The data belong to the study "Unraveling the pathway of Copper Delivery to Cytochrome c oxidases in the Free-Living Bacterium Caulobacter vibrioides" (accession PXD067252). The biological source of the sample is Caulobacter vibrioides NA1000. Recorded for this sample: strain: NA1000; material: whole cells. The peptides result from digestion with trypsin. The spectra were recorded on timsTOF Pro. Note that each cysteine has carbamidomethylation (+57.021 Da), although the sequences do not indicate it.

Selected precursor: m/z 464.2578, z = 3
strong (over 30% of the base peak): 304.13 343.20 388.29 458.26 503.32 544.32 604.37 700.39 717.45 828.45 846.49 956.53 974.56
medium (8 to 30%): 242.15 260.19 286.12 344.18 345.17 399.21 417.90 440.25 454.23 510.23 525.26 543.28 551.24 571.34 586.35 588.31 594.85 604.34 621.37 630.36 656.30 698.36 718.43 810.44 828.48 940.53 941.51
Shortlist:
* MATIQELTDKIK (99%)
PTMs: none; Elemental formula: C60H107N15O20S; Precursor error: -1.6 ppm; Share of listed intensity explained: 71%; Bond coverage: 10 of 11; Protein match: Nonspecific lipid-transfer protein (CCNA_02337, A0A0H3CBU0); Location: 1-12
Peak assignments: 604.37 (y5+), 846.49 (y7+), 956.53 (y8-H2O+), 717.45 (y6+), 974.56 (y8+), 458.26 (prec-H2O+++), 388.29 (y3+), 304.13 (b3+), 343.20 (int TIQ), 544.32 (y9++), 503.32 (y4+), 828.48 (y7-H2O+), 345.17 (int TDK), 260.19 (y2+), 286.12 (b3-H2O+), 594.85 (y10++), 586.35 (y5-H2O+), 630.36 (y11++), 621.37 (y11-H2O++), 399.21 (b4-H2O+), 656.30 (b6-H2O+), 242.15 (int IQ)